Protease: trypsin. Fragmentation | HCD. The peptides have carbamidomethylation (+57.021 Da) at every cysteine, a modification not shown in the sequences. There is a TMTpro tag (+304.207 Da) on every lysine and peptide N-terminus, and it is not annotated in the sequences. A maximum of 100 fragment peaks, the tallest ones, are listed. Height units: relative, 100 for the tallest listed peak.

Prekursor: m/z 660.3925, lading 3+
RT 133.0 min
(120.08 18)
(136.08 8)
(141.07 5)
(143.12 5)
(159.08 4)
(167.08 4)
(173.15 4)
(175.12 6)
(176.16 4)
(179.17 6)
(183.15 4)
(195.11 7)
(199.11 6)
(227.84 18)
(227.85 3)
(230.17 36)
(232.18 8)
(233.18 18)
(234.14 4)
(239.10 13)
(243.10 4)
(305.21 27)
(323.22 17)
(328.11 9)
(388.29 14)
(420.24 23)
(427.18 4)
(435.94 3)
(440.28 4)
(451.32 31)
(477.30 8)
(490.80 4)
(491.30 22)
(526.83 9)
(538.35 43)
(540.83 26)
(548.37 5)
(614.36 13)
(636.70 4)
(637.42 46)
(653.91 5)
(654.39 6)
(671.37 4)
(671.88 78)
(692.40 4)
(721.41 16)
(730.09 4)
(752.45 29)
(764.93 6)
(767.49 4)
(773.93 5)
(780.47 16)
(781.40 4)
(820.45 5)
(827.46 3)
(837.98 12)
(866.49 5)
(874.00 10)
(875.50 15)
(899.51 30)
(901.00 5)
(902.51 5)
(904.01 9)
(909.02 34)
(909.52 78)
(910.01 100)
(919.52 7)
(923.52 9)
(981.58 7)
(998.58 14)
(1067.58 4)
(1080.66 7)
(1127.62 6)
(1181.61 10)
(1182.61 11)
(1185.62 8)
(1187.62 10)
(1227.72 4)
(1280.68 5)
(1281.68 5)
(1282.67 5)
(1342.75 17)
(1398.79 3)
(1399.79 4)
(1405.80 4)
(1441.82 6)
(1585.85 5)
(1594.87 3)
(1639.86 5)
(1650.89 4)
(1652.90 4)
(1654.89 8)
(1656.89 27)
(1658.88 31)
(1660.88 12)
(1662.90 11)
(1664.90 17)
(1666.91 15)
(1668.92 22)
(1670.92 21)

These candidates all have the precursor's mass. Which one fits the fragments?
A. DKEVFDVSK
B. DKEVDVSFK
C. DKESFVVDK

(A)
Matching the b and y ions to the spectrum gives 20 for A, 11 for B and 8 for C.

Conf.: 0.99
Peak labels:
* 451.32 = y1
* 538.35 = y2
* 637.42 = y3
* 752.45 = y4
* 899.51 = y5
* 998.58 = y6
* 1127.62 = y7
* 780.47 = y8^2+
* 420.24 = b1
* 981.58 = b3
* 491.30 = b3^2+
* 1080.66 = b4
* 540.83 = b4^2+
* 1227.72 = b5
* 614.36 = b5^2+
* 1342.75 = b6
* 671.88 = b6^2+
* 1441.82 = b7
* 721.41 = b7^2+
* 764.93 = b8^2+
* 654.39 = p-H2O^3+
* 120.08 = immonium F
* 305.21 = cleaved tag